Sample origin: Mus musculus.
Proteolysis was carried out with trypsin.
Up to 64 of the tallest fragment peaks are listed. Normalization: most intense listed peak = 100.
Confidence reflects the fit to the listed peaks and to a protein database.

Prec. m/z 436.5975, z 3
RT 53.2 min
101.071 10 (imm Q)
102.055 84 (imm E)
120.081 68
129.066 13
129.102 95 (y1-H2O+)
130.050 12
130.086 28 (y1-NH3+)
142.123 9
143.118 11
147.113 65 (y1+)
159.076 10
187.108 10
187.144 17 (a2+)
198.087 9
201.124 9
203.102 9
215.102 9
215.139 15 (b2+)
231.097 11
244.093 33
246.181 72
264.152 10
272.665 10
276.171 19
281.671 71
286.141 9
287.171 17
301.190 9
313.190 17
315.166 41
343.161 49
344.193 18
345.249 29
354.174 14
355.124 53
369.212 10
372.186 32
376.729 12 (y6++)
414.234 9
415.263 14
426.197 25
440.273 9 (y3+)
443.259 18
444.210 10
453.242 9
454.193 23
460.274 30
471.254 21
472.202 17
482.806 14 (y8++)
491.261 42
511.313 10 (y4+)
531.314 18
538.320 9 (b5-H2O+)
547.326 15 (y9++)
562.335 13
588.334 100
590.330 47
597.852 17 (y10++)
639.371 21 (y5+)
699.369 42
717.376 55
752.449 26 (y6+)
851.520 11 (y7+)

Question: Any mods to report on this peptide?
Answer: None.

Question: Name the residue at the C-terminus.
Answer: Lysine, i.e. K.

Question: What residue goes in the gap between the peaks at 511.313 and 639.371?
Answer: Gap of 128.058 observed, consistent with residue mass 128.059 for glutamine (Q).

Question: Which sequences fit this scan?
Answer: LTELVLQAHRK (0.99)
Another precursor seems to contribute: FKASGVEGADVVK [z=3] - y2+ 246.181, b2+ 276.171, y3+ 345.249, y4+ 460.274, b5+ 491.261, y5+ 531.314, y6+ 588.334, b6+ 590.330, y7+ 717.376